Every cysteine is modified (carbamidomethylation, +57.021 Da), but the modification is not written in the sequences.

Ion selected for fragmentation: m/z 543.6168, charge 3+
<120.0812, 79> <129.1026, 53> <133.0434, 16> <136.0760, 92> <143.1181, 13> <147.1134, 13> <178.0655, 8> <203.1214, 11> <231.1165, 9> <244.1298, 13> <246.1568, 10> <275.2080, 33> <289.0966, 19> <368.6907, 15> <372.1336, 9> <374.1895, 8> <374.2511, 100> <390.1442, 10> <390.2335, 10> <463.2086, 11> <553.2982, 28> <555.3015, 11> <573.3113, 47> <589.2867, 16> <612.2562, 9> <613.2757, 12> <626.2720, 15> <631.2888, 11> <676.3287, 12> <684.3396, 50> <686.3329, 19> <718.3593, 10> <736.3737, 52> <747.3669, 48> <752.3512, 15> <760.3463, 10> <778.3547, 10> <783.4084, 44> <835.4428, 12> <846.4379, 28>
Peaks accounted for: y1+ +K 147.1134, y2+ +K 275.2080, y3+ +D 390.2335, y4+ +Y 553.2982, y5+ +M 684.3396, y6+ +V 783.4084, b6+ 676.3287, b7+ +A 747.3669, b7++ 374.1895, b8+ +V 846.4379, y1-H2O+ 129.1026, int VM-CO 203.1214, int VM 231.1165, int DK 244.1298, F immonium 120.0812, Y immonium 136.0760
Rank 1: FGKVEDAVVMYDKK, almost certain
PTMs: none
Elemental formula: C74H117N17O22S
Calculated monoisotopic mass: 1627.8280 Da
Share of listed intensity explained: 53%
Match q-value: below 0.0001
Protein: RNA-binding protein, putative (Esi_0208_0011, D7FQT7)
Neutral mass: 1627.829 Da
Order taken from the database: F1-D6

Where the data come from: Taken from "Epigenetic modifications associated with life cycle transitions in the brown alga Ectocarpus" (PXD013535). The sample material stems from Ectocarpus siliculosus. Sample details: strain: Ec32; material: histones from isolated nuclei; extract: acid-extracted histones, SDS-PAGE gel band, protease digest. Peptides were generated by digestion with trypsin. Instrument: Q Exactive HF-X (fragmentation by HCD).